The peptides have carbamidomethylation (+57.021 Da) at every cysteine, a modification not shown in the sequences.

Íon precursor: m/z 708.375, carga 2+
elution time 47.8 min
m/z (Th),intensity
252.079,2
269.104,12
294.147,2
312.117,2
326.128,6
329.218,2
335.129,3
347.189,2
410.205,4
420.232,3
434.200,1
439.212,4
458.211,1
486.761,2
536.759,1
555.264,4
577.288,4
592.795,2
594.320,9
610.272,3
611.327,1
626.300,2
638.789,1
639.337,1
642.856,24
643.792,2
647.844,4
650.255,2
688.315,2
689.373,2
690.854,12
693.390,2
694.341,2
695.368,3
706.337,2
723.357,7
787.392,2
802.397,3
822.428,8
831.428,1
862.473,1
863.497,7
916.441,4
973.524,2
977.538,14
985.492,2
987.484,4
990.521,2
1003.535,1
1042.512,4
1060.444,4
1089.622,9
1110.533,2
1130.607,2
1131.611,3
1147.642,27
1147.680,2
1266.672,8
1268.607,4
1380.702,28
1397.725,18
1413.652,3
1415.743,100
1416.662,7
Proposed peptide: MHGINGLVYGNLK (0.99)
Mods: none
Elemental formula: C63H102N18O17S
Calculated mass: 1414.7391 Da
Matched intensity: 59%
Neutral mass: 1414.735 Da
Annotated peaks:
| m/z | ion |
|---|---|
| 1415.743 | prec |
| 1147.642 | y11 |
| 642.856 | y12 2+ |
| 977.538 | y9 |
| 269.104 | b2 |
| 594.320 | y5 |
| 822.428 | b8 |
| 723.357 | b7 |
| 863.497 | y8 |
| 326.128 | b3 |
| 439.212 | b4 |
| 1042.512 | b10 |
| 1131.611 | y11-NH3 isotope |
| 695.368 | a7 |
| 610.272 | b6 |
| 706.337 | b7-NH3 |
| 693.390 | y6 |
| 985.492 | b9 |
| 1130.607 | y11-NH3 |
| 434.200 | int. VYGN |

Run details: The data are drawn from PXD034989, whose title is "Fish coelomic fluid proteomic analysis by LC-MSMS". Digestion protease: trypsin. Instrument | timsTOF Pro.